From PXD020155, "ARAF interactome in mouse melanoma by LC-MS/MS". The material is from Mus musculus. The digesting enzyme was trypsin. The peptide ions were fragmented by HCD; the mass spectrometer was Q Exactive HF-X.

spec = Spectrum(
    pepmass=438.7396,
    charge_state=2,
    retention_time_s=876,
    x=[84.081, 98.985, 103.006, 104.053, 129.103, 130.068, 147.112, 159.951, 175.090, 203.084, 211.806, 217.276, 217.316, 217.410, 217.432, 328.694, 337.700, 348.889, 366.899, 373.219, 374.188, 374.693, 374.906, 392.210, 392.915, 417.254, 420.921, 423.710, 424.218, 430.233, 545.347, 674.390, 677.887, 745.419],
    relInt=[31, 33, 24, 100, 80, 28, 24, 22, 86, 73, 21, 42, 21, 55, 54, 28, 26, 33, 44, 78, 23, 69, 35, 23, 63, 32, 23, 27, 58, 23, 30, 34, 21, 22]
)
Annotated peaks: 147.11 y1 +K | 417.25 y3 +NR | 545.35 y4 +K | 674.39 y5 +E | 337.70 y5^2 | 745.42 y6 +A | 373.22 y6^2 | 203.08 b2 +MA | 129.10 y1-H2O | 328.69 y5-H2O^2 | 175.09 a2 | 430.23 p-NH3^2 | 84.08 imm(K-NH3) | 104.05 imm(M)
What it could be:
1) MAEKNRK (0.98)
Modifications: none
Chemical formula: C35H65N13O11S
Precursor error: -0.1 ppm
Explained intensity: 48%
Backbone bonds with an ion: 5 of 6
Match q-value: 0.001
Order not fixed by the main ion series: N5-R6